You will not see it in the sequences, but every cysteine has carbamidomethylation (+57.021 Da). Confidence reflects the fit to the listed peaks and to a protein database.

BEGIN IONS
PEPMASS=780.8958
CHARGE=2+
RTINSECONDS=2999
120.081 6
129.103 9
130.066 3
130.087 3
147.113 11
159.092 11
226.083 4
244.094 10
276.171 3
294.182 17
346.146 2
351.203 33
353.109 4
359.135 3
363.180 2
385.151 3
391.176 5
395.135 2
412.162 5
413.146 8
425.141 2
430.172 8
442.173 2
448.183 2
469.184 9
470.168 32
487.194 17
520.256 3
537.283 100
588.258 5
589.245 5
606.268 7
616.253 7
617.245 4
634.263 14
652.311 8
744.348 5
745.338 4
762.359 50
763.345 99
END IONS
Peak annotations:
- 129.10: y1-H2O
- 130.09: y1-NH3
- 147.11: y1
- 159.09: immonium W
- 346.15: b3-H2O
- 520.26: b10-NH3++
Possible sequences:
- YAEHSVLAQGTWAK: 0.60
Precursor neutral mass: 1559.777 Da

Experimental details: Sample from Segatella baroniae B14. Proteins were digested with trypsin. Tandem mass spectra were obtained on Q Exactive HF by means of HCD fragmentation.